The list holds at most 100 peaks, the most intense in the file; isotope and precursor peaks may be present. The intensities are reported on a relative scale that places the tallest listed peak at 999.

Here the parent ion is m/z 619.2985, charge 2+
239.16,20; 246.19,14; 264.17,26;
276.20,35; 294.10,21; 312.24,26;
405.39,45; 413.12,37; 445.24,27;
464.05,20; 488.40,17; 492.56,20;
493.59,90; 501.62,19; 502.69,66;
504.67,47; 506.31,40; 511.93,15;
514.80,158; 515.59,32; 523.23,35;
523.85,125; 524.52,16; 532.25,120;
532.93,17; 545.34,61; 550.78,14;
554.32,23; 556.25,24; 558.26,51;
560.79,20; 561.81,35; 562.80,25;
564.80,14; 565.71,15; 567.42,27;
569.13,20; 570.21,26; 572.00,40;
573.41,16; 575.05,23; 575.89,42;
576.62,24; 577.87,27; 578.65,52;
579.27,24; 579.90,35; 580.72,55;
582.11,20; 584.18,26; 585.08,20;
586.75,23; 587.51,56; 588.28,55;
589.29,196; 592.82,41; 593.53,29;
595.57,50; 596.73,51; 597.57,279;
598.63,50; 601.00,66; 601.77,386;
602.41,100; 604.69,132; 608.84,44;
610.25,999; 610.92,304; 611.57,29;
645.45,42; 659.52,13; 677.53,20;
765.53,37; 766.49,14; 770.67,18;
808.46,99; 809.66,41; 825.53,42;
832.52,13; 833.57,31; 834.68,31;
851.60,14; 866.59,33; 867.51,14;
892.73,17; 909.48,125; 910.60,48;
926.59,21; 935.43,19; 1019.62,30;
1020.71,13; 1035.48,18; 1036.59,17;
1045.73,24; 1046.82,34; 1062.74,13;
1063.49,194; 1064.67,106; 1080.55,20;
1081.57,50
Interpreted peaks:
ion	m/z
b3-H2O+	294.10
b3+	312.24
y8++ or b9++	532.25
b5-H2O+	558.26
parent-H2O++	610.25
y6-NH3+	808.46
y6-NH3+ isotope	809.66
y6+	825.53
y7-NH3+	909.48
y7-NH3+ isotope	910.60
y7+	926.59
y8+ or b9+	1063.49
Interpretation: SSHTYTRTER
How sure: very likely, 95%
Mods: none
Formula: C50H80N18O19
Precursor error: -1.8 ppm
Bonds covered: 2 of 9
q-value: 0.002
Species: Mus musculus

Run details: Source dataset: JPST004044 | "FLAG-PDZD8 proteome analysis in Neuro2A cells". This one is from Mus musculus. The sample: strain: Neuro2A; material: cells; extract: FLAG immunoprecipitate. enzyme=trypsin. Recorded on LTQ Orbitrap. Expect fragment mass errors of up to 0.5 m/z.